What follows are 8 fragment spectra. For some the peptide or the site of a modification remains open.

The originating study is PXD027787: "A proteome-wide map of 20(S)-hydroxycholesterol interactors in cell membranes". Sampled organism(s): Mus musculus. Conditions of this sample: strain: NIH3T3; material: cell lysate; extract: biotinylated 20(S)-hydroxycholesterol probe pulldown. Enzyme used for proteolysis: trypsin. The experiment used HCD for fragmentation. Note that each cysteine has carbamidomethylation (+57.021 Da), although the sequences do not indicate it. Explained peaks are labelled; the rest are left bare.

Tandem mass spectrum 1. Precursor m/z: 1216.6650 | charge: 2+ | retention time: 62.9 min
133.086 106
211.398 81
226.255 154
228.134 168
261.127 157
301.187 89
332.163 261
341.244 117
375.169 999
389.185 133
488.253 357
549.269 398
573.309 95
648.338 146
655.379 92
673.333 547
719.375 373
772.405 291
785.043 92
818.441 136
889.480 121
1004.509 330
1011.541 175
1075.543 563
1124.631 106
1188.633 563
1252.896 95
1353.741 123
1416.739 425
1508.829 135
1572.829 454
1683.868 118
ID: no confident match

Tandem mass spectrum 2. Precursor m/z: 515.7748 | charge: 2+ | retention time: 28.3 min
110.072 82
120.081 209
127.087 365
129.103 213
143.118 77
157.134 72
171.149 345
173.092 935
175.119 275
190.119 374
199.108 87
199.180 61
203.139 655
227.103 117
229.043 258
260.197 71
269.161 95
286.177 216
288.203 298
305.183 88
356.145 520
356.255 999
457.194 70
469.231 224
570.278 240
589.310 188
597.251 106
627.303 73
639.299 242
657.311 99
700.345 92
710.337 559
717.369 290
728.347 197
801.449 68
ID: none found

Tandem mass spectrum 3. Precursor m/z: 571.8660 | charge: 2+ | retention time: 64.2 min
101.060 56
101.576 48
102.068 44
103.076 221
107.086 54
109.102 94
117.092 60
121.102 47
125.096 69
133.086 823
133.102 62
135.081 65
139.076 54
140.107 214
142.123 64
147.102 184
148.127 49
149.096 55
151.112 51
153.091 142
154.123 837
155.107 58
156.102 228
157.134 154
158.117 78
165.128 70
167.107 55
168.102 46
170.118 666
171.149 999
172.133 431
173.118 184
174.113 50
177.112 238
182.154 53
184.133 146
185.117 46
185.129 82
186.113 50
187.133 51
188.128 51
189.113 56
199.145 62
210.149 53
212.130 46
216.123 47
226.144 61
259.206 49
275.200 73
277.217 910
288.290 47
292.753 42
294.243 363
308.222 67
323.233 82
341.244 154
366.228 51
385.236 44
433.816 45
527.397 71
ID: no confident match

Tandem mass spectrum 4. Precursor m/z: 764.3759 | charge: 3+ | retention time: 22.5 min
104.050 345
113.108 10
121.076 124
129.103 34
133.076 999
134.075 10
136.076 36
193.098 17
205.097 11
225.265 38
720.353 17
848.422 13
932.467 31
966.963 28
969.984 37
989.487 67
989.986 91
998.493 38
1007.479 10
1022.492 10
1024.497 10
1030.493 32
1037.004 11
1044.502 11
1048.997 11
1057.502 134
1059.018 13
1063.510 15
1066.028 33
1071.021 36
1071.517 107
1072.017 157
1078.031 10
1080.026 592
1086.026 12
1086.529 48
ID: unknown

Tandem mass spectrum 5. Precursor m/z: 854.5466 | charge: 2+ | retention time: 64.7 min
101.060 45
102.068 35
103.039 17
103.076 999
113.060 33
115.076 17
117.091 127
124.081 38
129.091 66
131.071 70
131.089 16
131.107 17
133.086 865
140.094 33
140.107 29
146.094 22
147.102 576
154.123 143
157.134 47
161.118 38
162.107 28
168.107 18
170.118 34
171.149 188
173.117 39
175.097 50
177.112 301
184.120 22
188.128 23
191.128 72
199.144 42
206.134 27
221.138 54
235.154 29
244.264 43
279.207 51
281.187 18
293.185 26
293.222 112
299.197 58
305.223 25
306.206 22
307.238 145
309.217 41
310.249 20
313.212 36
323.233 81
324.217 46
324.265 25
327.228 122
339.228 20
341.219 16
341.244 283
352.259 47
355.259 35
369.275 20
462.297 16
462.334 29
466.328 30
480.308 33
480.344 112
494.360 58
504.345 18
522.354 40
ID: not identified

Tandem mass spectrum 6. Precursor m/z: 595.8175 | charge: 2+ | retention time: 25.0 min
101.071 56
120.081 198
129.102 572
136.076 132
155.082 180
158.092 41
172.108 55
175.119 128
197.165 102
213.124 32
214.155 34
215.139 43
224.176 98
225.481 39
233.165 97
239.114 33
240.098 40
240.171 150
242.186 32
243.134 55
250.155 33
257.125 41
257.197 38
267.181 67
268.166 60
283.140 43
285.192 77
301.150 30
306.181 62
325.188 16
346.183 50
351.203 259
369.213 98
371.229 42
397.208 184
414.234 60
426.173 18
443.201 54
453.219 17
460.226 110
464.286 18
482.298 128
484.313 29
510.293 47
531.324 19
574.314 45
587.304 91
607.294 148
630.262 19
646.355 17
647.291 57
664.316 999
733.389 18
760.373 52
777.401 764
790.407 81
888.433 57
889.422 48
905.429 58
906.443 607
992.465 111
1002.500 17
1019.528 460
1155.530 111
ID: unknown

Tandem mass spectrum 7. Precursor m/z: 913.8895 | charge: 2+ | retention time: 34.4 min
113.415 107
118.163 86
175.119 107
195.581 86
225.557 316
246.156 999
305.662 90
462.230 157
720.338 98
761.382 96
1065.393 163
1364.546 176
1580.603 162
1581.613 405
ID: unidentified

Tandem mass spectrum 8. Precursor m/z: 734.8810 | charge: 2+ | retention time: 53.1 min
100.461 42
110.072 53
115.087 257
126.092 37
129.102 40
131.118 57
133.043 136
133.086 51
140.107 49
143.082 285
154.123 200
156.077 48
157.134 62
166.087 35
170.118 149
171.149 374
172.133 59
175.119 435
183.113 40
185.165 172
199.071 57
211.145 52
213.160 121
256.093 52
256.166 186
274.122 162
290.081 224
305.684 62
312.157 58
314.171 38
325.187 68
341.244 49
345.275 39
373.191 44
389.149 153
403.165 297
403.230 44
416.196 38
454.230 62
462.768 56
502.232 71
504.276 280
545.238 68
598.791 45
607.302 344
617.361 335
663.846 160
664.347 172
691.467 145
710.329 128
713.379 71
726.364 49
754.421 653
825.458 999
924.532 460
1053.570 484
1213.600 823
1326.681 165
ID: none found